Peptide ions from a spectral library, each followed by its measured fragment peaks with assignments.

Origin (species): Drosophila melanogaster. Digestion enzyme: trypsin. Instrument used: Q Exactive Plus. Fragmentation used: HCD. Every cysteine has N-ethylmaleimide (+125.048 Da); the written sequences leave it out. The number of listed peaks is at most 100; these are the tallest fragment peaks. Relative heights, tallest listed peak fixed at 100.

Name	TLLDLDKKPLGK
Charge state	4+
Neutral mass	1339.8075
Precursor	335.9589
m/z, Intensität, Zuordnung
902.40, 1, 
898.57, 2, y_8
885.50, 2, 
867.50, 2, 
832.62, 2, 
792.46, 2, 
785.49, 14, y_7
767.48, 2, y_7-H2O
713.42, 2, 
670.46, 9, y_6
607.32, 3, 
600.34, 5, 
582.36, 2, 
582.32, 2, 
564.31, 2, 
563.85, 33, y_10^2
554.84, 6, y_10-H2O^2
542.37, 12, y_5
524.36, 5, 
507.30, 80, y_9^2
498.30, 12, y_9-H2O^2
485.31, 2, int. LDKK
485.25, 4, 
469.26, 2, 
467.33, 2, int. KKPL
457.23, 4, int. LDLD
449.79, 29, y_8^2
443.25, 4, b_4
440.79, 6, y_8-H2O^2
414.27, 34, y_4
413.93, 3, y_11^3
410.20, 5, 
409.70, 4, 
400.70, 4, 
396.26, 4, y_4-H2O
393.25, 17, y_7^2
385.74, 2, 
384.24, 4, y_7-H2O^2
376.23, 18, y_10^3
372.23, 2, int. DKK
361.17, 2, 
344.15, 4, int. DLD
342.20, 2, int. LLD
338.54, 3, y_9^3
327.22, 7, y_6-NH3^2
322.19, 3, 
318.22, 2, 
317.22, 7, y_3
310.70, 2, y_11^4
303.66, 5, 
300.20, 6, y_8^3
286.18, 2, 
273.47, 3, 
268.16, 2, int. PLG
257.20, 3, int. KK
244.13, 9, int. DK
233.16, 1, 
229.12, 27, int. LD
229.11, 2, 
227.18, 4, int. LL
226.12, 9, 
225.16, 2, 
224.95, 2, 
218.48, 2, 
215.14, 10, b_2
211.14, 2, int. PL
209.09, 1, 
207.64, 8, y_4^2
204.13, 26, y_2
201.12, 37, int. LD-CO
199.18, 21, int. LL-CO
197.13, 2, b_2-H2O
187.16, 2, 
187.14, 100, a_2
186.12, 4, y_2-H2O
185.13, 3, 
183.15, 3, int. PL-CO
183.11, 5, 
175.12, 4, 
169.13, 13, 
169.10, 1, 
159.08, 4, 
157.13, 12, 
147.11, 8, y_1
143.12, 8, 
142.12, 3, 
141.10, 2, 
136.08, 3, 
130.09, 7, y_1-NH3
129.10, 47, y_1-H2O
126.13, 1, 
123.08, 2, 
120.08, 5, 
115.08, 3, 
110.07, 4, 
101.07, 15, 
101.06, 3, 
99.04, 1, 
97.17, 6, 
97.07, 3, 
Confidence: very high, 99%

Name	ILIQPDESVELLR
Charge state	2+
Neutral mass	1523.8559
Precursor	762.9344
m/z, Intensität, Zuordnung
1298.70, 10, y_11
1282.59, 2, 
1239.58, 2, 
1185.61, 17, y_10
1178.62, 2, 
1168.59, 10, y_10-NH3
1167.60, 2, y_10-H2O
1155.57, 3, 
1151.54, 3, 
1086.60, 1, 
1064.51, 2, 
1057.55, 100, y_9
1056.50, 2, 
1042.57, 2, 
1007.54, 1, 
965.44, 4, 
960.50, 4, y_8
850.41, 2, 
845.47, 5, y_7
775.38, 1, 
740.33, 1, 
737.33, 2, 
730.86, 2, 
716.43, 7, y_6
629.40, 2, y_5
593.31, 2, y_10^2
584.30, 14, y_10-H2O^2
530.33, 4, y_4
529.28, 12, y_9^2
508.27, 7, 
501.27, 6, 
468.32, 6, b_4
440.32, 1, a_4
401.29, 3, y_3
383.23, 2, 
369.21, 3, 
357.29, 5, 
355.23, 9, int. LIQ
341.22, 2, 
340.26, 13, b_3
311.17, 2, 
295.24, 3, 
288.20, 4, y_2
270.14, 4, 
266.15, 3, 
257.12, 2, 
247.11, 1, 
245.08, 2, int. DE
244.09, 1, 
243.13, 2, int. EL
242.15, 31, int. IQ
240.13, 2, 
233.16, 1, 
229.12, 2, int. VE
228.13, 3, 
227.18, 57, b_2
226.12, 2, int. QP
225.12, 4, int. EL-H2O
215.14, 2, int. EL-CO
214.16, 2, int. IQ-CO
213.16, 2, 
213.12, 2, 
211.14, 2, 
208.07, 2, 
201.12, 2, int. VE-CO
201.09, 2, 
201.07, 1, 
200.14, 2, 
199.18, 27, a_2
199.11, 2, 
197.13, 4, 
187.14, 3, 
186.09, 3, 
185.17, 3, 
185.13, 3, 
185.09, 2, 
183.15, 2, 
183.11, 1, 
181.10, 2, 
175.12, 12, y_1
173.13, 3, 
173.09, 2, 
171.11, 2, 
159.09, 3, 
159.08, 2, 
157.13, 2, 
155.08, 2, 
147.11, 6, 
143.12, 1, 
143.08, 3, 
136.08, 7, 
131.12, 6, 
130.09, 3, 
129.10, 11, 
129.07, 2, 
120.08, 13, 
117.62, 2, 
117.50, 7, 
115.09, 2, 
110.07, 9, 
Confidence: very high, 99%